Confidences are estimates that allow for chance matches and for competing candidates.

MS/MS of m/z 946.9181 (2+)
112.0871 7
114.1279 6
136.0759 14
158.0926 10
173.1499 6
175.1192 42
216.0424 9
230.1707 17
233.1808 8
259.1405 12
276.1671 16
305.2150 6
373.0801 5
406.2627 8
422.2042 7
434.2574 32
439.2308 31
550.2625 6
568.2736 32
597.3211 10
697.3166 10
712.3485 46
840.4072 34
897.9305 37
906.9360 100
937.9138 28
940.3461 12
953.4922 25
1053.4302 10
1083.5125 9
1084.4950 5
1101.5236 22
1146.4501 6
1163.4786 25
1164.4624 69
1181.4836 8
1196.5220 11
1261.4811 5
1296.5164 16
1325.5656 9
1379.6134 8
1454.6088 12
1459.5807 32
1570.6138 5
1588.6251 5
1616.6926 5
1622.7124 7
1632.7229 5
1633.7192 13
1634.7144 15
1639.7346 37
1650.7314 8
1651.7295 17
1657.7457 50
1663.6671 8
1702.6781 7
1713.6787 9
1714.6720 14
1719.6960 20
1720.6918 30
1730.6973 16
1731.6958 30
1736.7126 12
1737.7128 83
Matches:
  (tmtpro)-EYDQLY(ph)EEYTR [0.99]
Share of listed intensity explained: 52% | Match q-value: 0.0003 | Protein match: Phosphatidylinositol 3-kinase regulatory subunit beta (PIK3R2, O00459) | Taxon: Homo sapiens | Residues the ladder does not order: none
Annotation: Imm-R-NH3 at 112.0871 | Imm-Y at 136.0759 | y1-NH3 at 158.0926 | y1 at 175.1192 | Imm-Y(ph) at 216.0424 | y2-NH3 at 259.1405 | y2 at 276.1671 | tag ion at 305.2150 | internal-Y(ph)E at 373.0801 | a1 at 406.2627 | y3-NH3 at 422.2042 | b1 at 434.2574 | y3 at 439.2308 | y4-H2O at 550.2625 | y4 at 568.2736 | b2 at 597.3211 | y5 at 697.3166 | b3 at 712.3485 | b4 at 840.4072 | parent-H3PO4++ at 897.9305 | parent-H2O++ at 937.9138 | y6 at 940.3461 | b5 at 953.4922 | y7 at 1053.4302 | y8-H2O at 1163.4786 | y8-NH3 at 1164.4624 | y8 at 1181.4836 | b6 at 1196.5220 | y9 at 1296.5164 | b7 at 1325.5656 | b8 at 1454.6088 | y10 at 1459.5807

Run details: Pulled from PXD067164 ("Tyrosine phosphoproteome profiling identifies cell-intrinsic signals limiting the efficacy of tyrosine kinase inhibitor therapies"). Source organism: Homo sapiens. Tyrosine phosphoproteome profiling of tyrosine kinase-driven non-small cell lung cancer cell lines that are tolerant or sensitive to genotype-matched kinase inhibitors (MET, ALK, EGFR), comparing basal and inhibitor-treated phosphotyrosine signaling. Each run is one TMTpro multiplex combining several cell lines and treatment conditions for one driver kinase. Sample conditions: material: cultured cancer cells; medium: RPMI-1640 with 10% FBS; extract: phosphotyrosine peptide immunoprecipitation then Fe-NTA enrichment. The proteins were cleaved with trypsin. The mass spectrometer used was Orbitrap Exploris 480, with HCD as the fragmentation method.